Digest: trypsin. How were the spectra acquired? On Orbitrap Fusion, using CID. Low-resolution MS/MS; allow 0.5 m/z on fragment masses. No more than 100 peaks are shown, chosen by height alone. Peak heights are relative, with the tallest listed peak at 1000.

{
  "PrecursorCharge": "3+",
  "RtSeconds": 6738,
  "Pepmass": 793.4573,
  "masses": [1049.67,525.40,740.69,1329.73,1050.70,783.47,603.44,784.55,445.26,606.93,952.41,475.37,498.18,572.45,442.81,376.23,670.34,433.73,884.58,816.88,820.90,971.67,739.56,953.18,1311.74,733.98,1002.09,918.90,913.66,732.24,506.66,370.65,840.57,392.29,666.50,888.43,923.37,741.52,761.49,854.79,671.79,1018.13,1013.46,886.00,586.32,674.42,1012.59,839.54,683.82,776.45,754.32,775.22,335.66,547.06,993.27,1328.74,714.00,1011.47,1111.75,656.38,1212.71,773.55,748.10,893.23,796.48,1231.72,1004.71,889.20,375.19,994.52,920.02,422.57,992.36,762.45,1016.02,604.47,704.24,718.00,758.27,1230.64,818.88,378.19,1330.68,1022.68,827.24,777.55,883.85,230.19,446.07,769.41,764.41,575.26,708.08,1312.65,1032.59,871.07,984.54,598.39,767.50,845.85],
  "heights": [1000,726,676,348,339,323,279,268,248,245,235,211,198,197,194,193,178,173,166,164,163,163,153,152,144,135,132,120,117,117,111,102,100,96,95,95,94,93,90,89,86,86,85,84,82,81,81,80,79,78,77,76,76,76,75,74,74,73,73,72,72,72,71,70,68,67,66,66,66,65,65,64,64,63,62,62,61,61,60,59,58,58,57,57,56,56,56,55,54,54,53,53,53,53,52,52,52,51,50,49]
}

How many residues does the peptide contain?
17 residues.

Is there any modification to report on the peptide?
Yes, the peptide is modified: a TMT 6/10/11-plex tag on the N-terminus and a TMT 6/10/11-plex tag on K17.

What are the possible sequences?
(tmt)-SQPQLTQMSVPLVHQVK(tmt) (99%)

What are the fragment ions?
376.23 [y1] | 475.37 [y2] | 603.44 [y3] | 740.69 [y4] | 839.54 [y5] | 1049.67 [y7] | 525.40 [y7^2+] | 683.82 [y10^2+] | 748.10 [y11^2+] | 918.90 [y14^2+] | 445.26 [b2] | 670.34 [b4] | 783.47 [b5] | 392.29 [b5^2+] | 884.58 [b6] | 442.81 [b6^2+] | 1012.59 [b7] | 572.45 [b8^2+] | 1230.64 [b9] | 1329.73 [b10] | 714.00 [b11^2+] | 888.43 [b14^2+] | 952.41 [b15^2+] | 1002.09 [b16^2+] | 606.93 [b9-H2O^2+] | 1311.74 [b10-H2O] | 656.38 [b10-H2O^2+] | 761.49 [b12-H2O^2+] | 984.54 [a7] | 446.07 [b2 iso1] | 604.47 [y3 iso1] | 741.52 [y4 iso1] | 1050.70 [y7 iso1] | 1330.68 [b10 iso1]

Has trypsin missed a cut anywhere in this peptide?
No missed cleavages.

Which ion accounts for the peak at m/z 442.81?
m/z 442.81 is b6^2+: the first 6 residues (SQPQLT), charge 2+.

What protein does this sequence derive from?
Zinc finger protein 592 (ZNF592, Q92610), residues 529 to 545.